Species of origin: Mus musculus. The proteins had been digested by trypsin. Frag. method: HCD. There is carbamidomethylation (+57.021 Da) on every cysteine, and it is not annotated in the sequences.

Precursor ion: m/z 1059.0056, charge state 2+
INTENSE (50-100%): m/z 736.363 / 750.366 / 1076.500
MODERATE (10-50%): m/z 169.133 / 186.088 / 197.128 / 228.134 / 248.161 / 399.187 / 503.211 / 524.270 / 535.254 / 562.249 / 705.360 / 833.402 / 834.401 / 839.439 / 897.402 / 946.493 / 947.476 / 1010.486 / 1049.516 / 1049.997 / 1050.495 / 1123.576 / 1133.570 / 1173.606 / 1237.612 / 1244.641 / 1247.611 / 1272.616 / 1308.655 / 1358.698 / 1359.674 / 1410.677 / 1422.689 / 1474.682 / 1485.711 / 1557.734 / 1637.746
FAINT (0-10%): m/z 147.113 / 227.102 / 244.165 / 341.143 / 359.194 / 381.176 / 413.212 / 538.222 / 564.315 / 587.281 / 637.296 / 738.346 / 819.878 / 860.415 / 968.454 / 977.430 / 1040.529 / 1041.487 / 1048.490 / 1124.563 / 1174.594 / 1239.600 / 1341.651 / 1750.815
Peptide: SKENTFYNWLEGLCVEK
Match probability: 99%
Modified residues: only the fixed ones | Molecular formula: C95H141N23O30S | Calculated monoisotopic mass: 2115.9935 Da | Explained intensity: 20% | Source protein: ERO1-like protein alpha (Ero1a, Q8R180) | Species: Mus musculus | Observed mass: 2115.997 Da
Annotation:
| m/z | ion |
|---|---|
| 147.113 | y_1+ |
| 535.254 | y_4+ |
| 705.360 | y_6+ |
| 834.401 | y_7+ |
| 947.476 | y_8+ |
| 977.430 | b_16-NH3++ |
| 1049.997 | prec-H2O++ |
| 1050.495 | prec-NH3++ |
| 1133.570 | y_9+ |
| 1247.611 | y_10+ |
| 1410.677 | y_11+ |
| 1557.734 | y_12+ |